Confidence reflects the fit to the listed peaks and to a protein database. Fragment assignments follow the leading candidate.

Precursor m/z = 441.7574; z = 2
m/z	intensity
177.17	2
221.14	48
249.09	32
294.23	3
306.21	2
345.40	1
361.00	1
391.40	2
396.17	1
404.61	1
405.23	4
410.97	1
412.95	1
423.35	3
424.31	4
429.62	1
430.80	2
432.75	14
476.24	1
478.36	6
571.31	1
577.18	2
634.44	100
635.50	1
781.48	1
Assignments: y2 +FK (294.23), y4 +AI (478.36), y6 +GV (634.44), y7 2+ +F (391.40), b2 +TF (249.09), b4 +GV (405.23), b5 +A (476.24), a2 (221.14), precursor-H2O 2+ (432.75), y6 M+1 (635.50)
Interpretation: TFGVAIFK (99%)
Modified residues: none; Elemental formula: C44H67N9O10; Share of listed intensity explained: 89%; Stretches of unproven order: G3-V4, F7-K8

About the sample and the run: The biological material was derived from Verticillium longisporum. Sample conditions: strain: Vl43; material: culture supernatant (exoproteome); medium: simulated xylem medium; time: 4 days in test medium after 4 days pre-culture. Enzyme: trypsin. The mass spectrometer used was LTQ Orbitrap Velos, with CID as the fragmentation method. Fragment m/z values are accurate only to about 0.5.